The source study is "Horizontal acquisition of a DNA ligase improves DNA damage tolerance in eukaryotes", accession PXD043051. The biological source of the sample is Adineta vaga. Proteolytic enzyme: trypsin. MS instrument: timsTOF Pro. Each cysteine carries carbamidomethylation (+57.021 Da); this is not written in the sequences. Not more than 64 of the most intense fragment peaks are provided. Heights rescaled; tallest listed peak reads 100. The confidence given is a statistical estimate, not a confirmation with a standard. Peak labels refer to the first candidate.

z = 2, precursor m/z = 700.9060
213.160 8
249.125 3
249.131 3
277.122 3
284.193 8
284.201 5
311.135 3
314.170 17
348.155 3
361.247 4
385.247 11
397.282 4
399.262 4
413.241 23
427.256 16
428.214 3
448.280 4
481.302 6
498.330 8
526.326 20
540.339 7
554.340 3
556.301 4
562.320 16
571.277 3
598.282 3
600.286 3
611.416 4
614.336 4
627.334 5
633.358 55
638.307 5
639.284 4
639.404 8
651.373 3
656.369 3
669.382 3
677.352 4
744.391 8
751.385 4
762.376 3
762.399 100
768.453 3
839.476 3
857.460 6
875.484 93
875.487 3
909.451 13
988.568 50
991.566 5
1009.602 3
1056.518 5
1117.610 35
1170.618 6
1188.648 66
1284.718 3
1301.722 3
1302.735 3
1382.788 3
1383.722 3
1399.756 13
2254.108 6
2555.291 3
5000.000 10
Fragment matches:
mz,ion
361.25,y3 +TLK
448.28,y4 +S
562.32,y5 +N
633.36,y6 +A
762.40,y7 +E
875.48,y8 +L
988.57,y9 +L
1117.61,y10 +E
1188.65,y11 +A
1301.72,y12 +L
651.37,y12^2
213.16,b2 +VL
284.19,b3 +A
413.24,b4 +E
526.33,b5 +L
639.40,b6 +L
768.45,b7 +E
839.48,b8 +A
744.39,y7-H2O
857.46,y8-H2O
1170.62,y11-H2O
1284.72,y12-NH3
385.25,a4
498.33,a5
611.42,a6
314.17,internal-LAE
427.26,internal-LAEL
428.21,internal-LEAN
1302.74,y12 iso1
Proposed peptides:
- VLAELLEANSTLK | likely
- VLAELIEANSTLK | unlikely
Leucine and isoleucine cannot be told apart here.